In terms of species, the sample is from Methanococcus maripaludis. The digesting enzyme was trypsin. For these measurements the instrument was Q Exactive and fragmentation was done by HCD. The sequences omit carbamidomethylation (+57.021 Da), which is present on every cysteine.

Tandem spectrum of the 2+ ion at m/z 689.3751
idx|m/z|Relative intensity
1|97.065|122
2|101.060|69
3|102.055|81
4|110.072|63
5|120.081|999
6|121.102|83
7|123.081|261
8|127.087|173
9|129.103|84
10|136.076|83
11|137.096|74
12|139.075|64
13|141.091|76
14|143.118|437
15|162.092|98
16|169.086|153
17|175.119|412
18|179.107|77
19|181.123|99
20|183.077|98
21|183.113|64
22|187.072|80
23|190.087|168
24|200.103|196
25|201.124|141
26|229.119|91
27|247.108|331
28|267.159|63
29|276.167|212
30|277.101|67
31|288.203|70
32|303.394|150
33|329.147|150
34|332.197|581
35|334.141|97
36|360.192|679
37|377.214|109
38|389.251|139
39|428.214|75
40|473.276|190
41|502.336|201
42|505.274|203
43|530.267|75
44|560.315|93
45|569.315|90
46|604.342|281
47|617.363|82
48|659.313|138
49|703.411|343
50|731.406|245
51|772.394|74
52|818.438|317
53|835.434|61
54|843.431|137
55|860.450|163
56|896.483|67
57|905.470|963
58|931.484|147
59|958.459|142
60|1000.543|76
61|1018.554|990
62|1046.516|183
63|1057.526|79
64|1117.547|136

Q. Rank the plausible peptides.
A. [+42.0106]-FGILSDVVQTTR
Est. probability: 0.90
Alternatives: none

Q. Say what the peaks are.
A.
y1: 175.12
y2: 276.17
y3: 377.21
y4: 505.27
y5: 604.34
y6: 703.41
y7: 818.44
y8: 905.47
y9: 1018.55
b1: 190.09
b2: 247.11
b3: 360.19
b4: 473.28
y9-H2O: 1000.54
a1: 162.09
a3: 332.20
int LS-H2O: 183.11
int LS: 201.12
imm F: 120.08

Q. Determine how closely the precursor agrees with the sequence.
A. Calculated m/z: 689.3723; error: +4.1 ppm.

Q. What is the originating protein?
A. Methyl-coenzyme M reductase subunit alpha (HNP86_000167, A0A7J9NQV7), residues 287 to 298 (not unique: other genes encoding it, 5).

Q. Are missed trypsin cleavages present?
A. Zero missed sites.